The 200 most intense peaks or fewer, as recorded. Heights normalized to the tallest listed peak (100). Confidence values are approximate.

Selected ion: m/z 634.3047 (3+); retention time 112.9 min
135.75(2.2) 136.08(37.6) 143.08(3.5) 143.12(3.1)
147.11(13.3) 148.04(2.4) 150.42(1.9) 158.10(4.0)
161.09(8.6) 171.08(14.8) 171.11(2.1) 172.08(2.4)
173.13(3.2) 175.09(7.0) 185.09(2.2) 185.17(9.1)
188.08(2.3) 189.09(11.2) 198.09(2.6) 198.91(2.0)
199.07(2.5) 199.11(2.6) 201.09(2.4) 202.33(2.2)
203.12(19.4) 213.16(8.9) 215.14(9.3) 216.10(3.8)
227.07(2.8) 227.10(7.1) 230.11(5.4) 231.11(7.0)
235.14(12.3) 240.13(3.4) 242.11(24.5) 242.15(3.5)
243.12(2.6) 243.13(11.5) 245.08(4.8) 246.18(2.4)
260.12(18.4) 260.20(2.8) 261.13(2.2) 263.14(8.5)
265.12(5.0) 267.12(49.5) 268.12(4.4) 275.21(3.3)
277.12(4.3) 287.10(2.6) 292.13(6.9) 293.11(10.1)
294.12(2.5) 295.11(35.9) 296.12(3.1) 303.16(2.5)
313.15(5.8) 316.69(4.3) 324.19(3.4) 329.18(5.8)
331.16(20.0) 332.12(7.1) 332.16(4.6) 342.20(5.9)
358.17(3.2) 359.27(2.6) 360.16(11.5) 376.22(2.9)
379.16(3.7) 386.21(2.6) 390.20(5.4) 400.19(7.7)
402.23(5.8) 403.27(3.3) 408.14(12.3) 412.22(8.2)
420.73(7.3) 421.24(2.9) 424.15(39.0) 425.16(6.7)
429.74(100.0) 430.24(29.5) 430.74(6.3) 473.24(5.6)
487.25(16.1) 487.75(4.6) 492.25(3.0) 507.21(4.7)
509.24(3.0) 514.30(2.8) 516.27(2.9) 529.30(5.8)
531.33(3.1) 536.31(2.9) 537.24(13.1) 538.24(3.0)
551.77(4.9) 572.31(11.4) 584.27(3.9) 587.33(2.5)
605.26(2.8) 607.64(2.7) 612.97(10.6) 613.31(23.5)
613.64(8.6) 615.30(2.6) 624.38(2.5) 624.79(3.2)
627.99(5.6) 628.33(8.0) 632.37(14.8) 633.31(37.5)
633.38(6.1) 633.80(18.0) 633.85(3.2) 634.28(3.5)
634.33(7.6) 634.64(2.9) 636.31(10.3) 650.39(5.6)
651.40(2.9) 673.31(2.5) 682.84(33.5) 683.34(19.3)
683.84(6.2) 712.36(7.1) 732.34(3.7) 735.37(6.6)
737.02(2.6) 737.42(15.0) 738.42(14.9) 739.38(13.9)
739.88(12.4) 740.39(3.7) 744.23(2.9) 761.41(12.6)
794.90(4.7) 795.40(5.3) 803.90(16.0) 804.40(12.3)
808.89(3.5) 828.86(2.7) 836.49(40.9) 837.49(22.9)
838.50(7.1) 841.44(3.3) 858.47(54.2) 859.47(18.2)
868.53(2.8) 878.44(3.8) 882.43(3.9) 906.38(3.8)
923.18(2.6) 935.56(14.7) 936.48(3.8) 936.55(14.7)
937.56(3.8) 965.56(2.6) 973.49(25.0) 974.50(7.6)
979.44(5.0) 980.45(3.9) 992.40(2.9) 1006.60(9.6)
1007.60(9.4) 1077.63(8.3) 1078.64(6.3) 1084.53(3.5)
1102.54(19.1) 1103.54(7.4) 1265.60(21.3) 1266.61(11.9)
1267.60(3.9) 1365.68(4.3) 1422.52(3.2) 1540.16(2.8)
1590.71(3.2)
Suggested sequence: M[+15.9949]FEIVYEDPETQQKK
Certainty: 99%
Modifications: oxidation on M1
Calculated monoisotopic mass: 1899.8924 Da
Precursor mass error: -0.1 ppm
Matched intensity: 60%
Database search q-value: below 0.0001
Order taken from the database: M1-F2
Peak identities:
imm(Y)	136.08
y1	147.11
IV-CO internal	185.17
PE-CO internal	199.11
IV internal	213.16
EI-CO internal	215.14
ED-H2O internal	227.07
PE internal	227.10
TQ internal	230.11
b2-CH4SO	231.11
VY-CO internal	235.14
EI internal	243.13
ED internal	245.08
VY internal	263.14
YE-CO internal	265.12
a2	267.12
a2 M+1	268.12
y2	275.21
FE internal	277.12
YE internal	293.11
YE internal M+1	294.12
b2	295.11
b2 M+1	296.12
y5++	316.69
EIV-H2O internal	324.19
EIV internal	342.20
TQQ internal	358.17
b3-CH4SO	360.16
IVY internal	376.22
FEI internal	390.20
y3	403.27
YED internal	408.14
y7-H2O++	420.73
y7-H2O++ M+1	421.24
b3	424.15
b3 M+1	425.16
y7++	429.74
y7++ M+1	430.24
y7++ M+2	430.74
b4-CH4SO	473.24
y8++	487.25
y8++ M+1	487.75
VYED internal	507.21
a4	509.24
y4-NH3	514.30
y4	531.33
b4	537.24
b4 M+1	538.24
y9++	551.77
b5-CH4SO	572.31
PETQQ internal	584.27
prec-CH4SO+++	612.97
y10-NH3++	624.79
y5	632.37
y5 M+1	633.38
b5	636.31
y11++	682.84
y11++ M+1	683.34
y11++ M+2	683.84
PETQQK internal	712.36
b6-CH4SO	735.37
y12++	739.38
y12++ M+1	739.88
y12++ M+2	740.39
y6	761.41
y13-H2O++	794.90
y13-H2O++ M+1	795.40
y13++	803.90
y13++ M+1	804.40
y7-NH3	841.44
y7	858.47
y7 M+1	859.47
y8	973.49
y8 M+1	974.50
b8-CH4SO	979.44
y9-H2O	1084.53
y9	1102.54
y9 M+1	1103.54
y10	1265.60
y10 M+1	1266.61
y10 M+2	1267.60
Probable co-eluting peptide: TSAAVVSYQLVK (2+, m/z 633.36): b2 189.09, y2 246.18, b3 260.12, b4 331.16, y3 359.27, b6 529.30, y5 650.39, y6 737.42, y7 836.49, y8 935.56, y9 1006.60, y10 1077.63

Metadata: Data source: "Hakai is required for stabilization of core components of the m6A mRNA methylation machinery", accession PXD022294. organism=Drosophila melanogaster. Conditions of this sample: strain: S2R+; material: cells; genotype: control knockdown (lacZ dsRNA). Cleaved with trypsin. The instrument in this experiment was Q Exactive Plus; ions were fragmented by HCD.